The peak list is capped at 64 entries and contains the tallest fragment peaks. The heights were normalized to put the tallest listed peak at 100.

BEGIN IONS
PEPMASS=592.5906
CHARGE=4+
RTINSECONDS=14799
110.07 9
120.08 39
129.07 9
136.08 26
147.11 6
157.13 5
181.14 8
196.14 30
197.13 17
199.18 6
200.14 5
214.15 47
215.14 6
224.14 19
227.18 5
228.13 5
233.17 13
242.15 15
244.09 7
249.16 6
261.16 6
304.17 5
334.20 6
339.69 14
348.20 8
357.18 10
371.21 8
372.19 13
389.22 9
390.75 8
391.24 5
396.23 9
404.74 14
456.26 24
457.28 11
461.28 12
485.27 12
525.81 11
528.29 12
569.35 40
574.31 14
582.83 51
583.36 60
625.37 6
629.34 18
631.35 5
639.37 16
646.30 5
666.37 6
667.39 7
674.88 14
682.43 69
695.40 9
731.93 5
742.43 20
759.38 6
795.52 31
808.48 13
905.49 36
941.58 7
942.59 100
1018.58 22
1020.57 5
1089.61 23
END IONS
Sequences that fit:
  KRPNQALLENIALYLTHMLK with an M+1 precursor (prob. 0.90)
Modified residues: none
Theoretical neutral mass: 2365.3304 Da
Organism: Homo sapiens
Measured neutral mass: 2366.333 Da (M+1 peak)
Fragment matches:
110.07	imm(H)
136.08	imm(Y)
147.11	y1
304.17	b5-NH3^2+
339.69	b6-NH3^2+
348.20	b6^2+
357.18	int(LEN)
391.24	y3
396.23	b7-NH3^2+
404.74	b7^2+
461.28	b8^2+
525.81	b9^2+
528.29	y4
574.31	b10-NH3^2+
582.83	b10^2+
629.34	y5
639.37	b11^2+
666.37	b12-NH3^2+
667.39	a6
674.88	b12^2+
695.40	b6
742.43	y6
808.48	b7
905.49	y7
1018.58	y8
1089.61	y9

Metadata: The sample was sourced from Homo sapiens. Sample conditions: strain: HCT116; material: cells; medium: SILAC RPMI 1640 with dialysed fetal bovine serum; method: triple SILAC, Q Exactive DDA Top12 proteome. Proteolysis: trypsin. Tandem mass spectra were obtained by HCD.